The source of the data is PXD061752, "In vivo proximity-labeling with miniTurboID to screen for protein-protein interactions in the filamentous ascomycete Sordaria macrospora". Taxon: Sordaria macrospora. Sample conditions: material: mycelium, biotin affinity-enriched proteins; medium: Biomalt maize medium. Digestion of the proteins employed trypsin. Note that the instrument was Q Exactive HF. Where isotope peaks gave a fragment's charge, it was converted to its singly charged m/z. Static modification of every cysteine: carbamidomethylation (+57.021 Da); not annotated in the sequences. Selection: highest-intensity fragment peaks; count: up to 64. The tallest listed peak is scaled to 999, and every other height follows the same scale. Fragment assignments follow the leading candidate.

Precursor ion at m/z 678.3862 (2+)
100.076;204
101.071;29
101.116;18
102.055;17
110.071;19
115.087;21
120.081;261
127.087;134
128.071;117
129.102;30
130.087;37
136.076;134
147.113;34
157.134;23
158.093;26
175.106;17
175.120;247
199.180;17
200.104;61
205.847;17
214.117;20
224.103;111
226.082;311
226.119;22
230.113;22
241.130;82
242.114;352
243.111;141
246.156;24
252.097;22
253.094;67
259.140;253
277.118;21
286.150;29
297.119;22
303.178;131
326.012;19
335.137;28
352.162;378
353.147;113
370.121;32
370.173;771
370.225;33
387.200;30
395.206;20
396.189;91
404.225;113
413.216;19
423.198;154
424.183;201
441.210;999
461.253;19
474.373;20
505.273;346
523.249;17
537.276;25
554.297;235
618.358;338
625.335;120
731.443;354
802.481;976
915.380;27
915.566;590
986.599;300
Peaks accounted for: a1+ (100.076) | Imm-Q (101.071) | b1+ (128.071) | y1-NH3+ (158.093) | y1+ (175.120) | internal-QA (200.104) | a2+ (214.117) | b2-H2O+ (224.103) | internal-TGA (230.113) | b2+ (242.114) | internal-NQ (243.111) | y2+ (246.156) | y3-NH3+ (286.150) | y3+ (303.178) | b3-H2O+ (352.162) | b3-NH3+ (353.147) | b3+ (370.173) | y4-NH3+ (387.200) | y4+ (404.225) | a4+ (413.216) | b4-H2O+ (423.198) | b4-NH3+ (424.183) | b4+ (441.210) | y5+ (505.273) | b5+ (554.297) | y6+ (618.358) | b6+ (625.335) | y7+ (731.443) | y8+ (802.481) | y9+ (915.566) | y10+ (986.599)
Assignment: (fo)-VNQAIALLTTGAR, 85%
Elemental formula: C58H102N18O19; Calculated monoisotopic mass: 1354.7569 Da; Error: +0.7 ppm; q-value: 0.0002; Source protein: Small ribosomal subunit protein uS7 domain-containing protein (SMACR_08178, A0A8S8ZMV6); Protein positions: 156-168; Protein's organism: Sordaria macrospora; Measured neutral mass: 1354.758 Da; Stretches of unproven order: none